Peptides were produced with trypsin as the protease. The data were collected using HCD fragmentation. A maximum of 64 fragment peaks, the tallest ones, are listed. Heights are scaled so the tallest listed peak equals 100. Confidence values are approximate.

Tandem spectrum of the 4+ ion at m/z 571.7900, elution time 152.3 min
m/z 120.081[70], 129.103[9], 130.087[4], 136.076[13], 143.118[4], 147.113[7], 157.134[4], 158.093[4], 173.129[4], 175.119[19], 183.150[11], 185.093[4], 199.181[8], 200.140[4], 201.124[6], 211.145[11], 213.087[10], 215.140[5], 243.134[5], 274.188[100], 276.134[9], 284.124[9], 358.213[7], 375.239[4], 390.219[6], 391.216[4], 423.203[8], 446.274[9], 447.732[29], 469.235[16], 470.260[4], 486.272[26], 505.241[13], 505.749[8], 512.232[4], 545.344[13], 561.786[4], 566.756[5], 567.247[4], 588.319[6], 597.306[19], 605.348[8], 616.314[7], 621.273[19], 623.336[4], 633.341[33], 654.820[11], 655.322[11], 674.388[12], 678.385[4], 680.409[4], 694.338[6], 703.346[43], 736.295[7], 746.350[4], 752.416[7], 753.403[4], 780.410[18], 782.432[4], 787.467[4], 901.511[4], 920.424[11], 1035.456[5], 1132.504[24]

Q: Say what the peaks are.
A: 175.119 -> y(1) +R; 274.188 -> y(2) +V; 390.219 -> y(6)²⁺; 447.732 -> y(7)²⁺ +D; 505.241 -> y(8)²⁺ +N[Deamidated]; 561.786 -> y(9)²⁺ +L; 597.306 -> y(10)²⁺ +A; 654.820 -> y(11)²⁺ +D; 703.346 -> y(12)²⁺ +P; 469.235 -> y(12)³⁺; 211.145 -> b(2) +PL; 358.213 -> b(3) +F; 486.272 -> b(4) +Q; 633.341 -> b(5) +F; 780.410 -> b(6) +F; 158.093 -> y(1)-NH3; 694.338 -> y(12)-H2O²⁺; 616.314 -> b(5)-NH3; 183.150 -> a(2); 605.348 -> a(5); 752.416 -> a(6); 185.093 -> int PD-CO; 213.087 -> int PD; 276.134 -> int FQ; 284.124 -> int PDA; 423.203 -> int FQF; 120.081 -> immonium F; 655.322 -> y(11)²⁺+i

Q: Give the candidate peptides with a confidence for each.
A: PLFQFFVPDALN[Deamidated]DRHPDVR
Confidence: 99%

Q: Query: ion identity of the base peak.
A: mz=274.188; ion=y(2); description=the last 2 residues (VR), charge 1+

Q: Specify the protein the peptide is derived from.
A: Stalled ribosome sensor GCN1 (GCN1, Q92616), residues 1255 to 1273.

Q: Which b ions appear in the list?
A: b2, b3, b4, b5 and b6.

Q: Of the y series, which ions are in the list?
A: y1, y2, y6, y7, y8, y9, y10, y11 and y12.